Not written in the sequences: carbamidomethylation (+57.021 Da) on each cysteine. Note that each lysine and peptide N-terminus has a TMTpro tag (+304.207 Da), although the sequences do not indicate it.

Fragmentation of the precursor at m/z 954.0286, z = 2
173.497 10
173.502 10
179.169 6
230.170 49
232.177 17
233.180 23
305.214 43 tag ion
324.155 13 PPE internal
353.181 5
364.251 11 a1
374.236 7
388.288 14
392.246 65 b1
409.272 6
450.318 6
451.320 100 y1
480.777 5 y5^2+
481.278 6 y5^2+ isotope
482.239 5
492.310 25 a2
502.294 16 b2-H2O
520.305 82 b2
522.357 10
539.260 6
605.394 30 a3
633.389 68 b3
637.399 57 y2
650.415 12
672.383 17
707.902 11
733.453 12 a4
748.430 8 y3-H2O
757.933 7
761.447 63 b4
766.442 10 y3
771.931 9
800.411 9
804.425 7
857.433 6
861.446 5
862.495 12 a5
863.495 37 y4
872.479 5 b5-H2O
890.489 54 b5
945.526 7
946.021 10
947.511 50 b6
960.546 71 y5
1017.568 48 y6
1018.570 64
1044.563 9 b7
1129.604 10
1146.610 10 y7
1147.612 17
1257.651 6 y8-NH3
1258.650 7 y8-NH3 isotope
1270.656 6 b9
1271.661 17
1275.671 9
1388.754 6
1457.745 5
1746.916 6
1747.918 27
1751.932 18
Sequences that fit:
1. SQLQEGPPEWK [0.99]
Modifications: only the fixed ones
Formula: C74[13C]14H137N17[15N]4O25
Calculated mass: 1906.0446 Da
Precursor mass error: -1.0 ppm
Share of listed intensity explained: 67%
Cleavages seen: 10 of 10
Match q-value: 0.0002
Order taken from the database: none

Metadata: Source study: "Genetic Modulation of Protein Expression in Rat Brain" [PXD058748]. Species: Rattus norvegicus. Conditions of this sample: material: whole brain. Proteins were cut into peptides with trypsin. Spectra from Orbitrap Fusion, fragmentation method HCD.